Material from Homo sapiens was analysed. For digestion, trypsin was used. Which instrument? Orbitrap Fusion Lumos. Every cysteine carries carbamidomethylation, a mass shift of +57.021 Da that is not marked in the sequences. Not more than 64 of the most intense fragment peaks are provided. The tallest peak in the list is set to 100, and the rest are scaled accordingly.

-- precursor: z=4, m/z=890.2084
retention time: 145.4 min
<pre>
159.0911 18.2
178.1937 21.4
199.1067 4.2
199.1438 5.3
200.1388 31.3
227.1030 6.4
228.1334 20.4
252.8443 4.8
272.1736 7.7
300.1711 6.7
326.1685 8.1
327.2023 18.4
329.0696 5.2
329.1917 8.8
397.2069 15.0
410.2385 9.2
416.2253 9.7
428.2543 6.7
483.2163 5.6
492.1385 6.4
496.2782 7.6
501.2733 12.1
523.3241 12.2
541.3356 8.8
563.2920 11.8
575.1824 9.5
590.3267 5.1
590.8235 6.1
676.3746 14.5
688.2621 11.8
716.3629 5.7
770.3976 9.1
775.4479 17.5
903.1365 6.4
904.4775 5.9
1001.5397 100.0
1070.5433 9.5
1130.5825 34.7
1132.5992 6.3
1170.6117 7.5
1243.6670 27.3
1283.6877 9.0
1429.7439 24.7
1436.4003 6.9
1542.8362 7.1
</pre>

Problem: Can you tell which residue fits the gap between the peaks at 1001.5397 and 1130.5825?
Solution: For a gap of 129.0428, the match is glutamate (E), with residue mass 129.0426.

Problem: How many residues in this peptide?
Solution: The peptide is 32 residues long.

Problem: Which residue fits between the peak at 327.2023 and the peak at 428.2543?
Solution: The interval measures 101.0520 and matches threonine (T), residue mass 101.0477.

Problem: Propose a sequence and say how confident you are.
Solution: NLVTLPNTTATAILCSDETIWLEPEVLFSGPR
Assignment confidence: very high

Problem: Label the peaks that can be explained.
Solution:
159.0911	immonium W
199.1067	internal EP-CO
200.1388	a2
227.1030	internal EP
228.1334	b2
272.1736	y2
300.1711	internal IW
326.1685	internal PEV
327.2023	b3
329.1917	y3
410.2385	b4-H2O
416.2253	y4
428.2543	b4
492.1385	internal CSDE
501.2733	y9++
523.3241	b5-H2O
541.3356	b5
563.2920	y5
676.3746	y6
775.4479	y7
904.4775	y8
1001.5397	y9
1130.5825	y10
1243.6670	y11
1429.7439	y12
1542.8362	y13

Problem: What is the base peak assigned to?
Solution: What appears at m/z 1001.5397 is y9, namely the last 9 residues (PEVLFSGPR), charge 1+.

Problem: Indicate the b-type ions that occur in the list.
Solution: b2, b3, b4 and b5.

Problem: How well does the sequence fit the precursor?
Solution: Referenced to the computed m/z of 890.2104, the error is -2.2 ppm.